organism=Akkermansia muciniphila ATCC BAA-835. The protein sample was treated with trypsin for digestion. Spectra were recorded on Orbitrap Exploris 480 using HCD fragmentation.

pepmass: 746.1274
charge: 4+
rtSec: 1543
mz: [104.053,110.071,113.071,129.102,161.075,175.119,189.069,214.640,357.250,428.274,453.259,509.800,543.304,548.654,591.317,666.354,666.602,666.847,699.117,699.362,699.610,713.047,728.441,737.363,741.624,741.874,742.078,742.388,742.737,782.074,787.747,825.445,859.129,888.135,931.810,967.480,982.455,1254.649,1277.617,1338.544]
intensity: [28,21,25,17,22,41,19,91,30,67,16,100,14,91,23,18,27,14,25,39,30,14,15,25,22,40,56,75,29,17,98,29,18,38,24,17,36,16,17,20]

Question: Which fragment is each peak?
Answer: 175.119 is y1; 428.274 is y3; 214.640 is y3++; 543.304 is y4; 453.259 is y7++; 509.800 is y8++; 548.654 is y13+++; 713.047 is y17+++; 787.747 is y19+++; 825.445 is y20+++; 859.129 is y21+++; 888.135 is y22+++; 666.354 is y22++++; 931.810 is y23+++; 699.117 is y23++++; 189.069 is b2; 1338.544 is b12; 982.455 is b17++; 1277.617 is b22++; 161.075 is a2; 741.624 is precursor-H2O++++; 741.874 is precursor-NH3++++; 104.053 is M immonium; 110.071 is H immonium; 666.602 is y22++++ M+1; 666.847 is y22++++ M+2; 699.362 is y23++++ M+1; 699.610 is y23++++ M+2

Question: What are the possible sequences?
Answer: GMMSTIHSYTNDQRILDLPHKDPRR
Assignment confidence: 0.99